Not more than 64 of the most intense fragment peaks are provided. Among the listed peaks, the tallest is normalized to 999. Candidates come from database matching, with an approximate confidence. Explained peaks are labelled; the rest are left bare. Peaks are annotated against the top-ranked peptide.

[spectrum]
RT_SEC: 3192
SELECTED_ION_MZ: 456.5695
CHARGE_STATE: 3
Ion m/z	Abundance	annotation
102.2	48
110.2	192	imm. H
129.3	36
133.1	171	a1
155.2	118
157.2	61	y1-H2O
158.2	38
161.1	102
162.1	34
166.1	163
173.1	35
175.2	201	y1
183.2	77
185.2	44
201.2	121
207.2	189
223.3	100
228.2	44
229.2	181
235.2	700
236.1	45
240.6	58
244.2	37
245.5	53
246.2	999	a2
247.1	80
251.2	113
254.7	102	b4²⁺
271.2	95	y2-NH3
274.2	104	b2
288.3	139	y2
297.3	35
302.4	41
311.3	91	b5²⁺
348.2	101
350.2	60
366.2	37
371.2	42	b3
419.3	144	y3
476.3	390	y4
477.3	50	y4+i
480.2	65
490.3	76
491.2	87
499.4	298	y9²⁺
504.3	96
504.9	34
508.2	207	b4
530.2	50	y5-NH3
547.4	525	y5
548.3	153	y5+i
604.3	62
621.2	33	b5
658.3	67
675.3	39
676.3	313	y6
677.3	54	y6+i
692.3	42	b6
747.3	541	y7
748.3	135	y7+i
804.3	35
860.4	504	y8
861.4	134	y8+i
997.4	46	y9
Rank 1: C(cam)LPHLAEAGMLR
P(correct): 0.99
Modifications: carbamidomethylation on C1
Chemical formula: C58H98N18O16S2
Mass error: +1.2 ppm
Bonds covered: 10 of 11
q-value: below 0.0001
Measured neutral mass: 1366.687 Da

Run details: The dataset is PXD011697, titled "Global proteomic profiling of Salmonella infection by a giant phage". The sample originates from Salmonella phage SPN3US. Sample conditions: material: cells; medium: M9CA medium with glucose. Enzyme used for proteolysis: trypsin. Source instrument: Orbitrap Fusion Lumos. Fragment masses are of low resolution, good to about 0.5 m/z.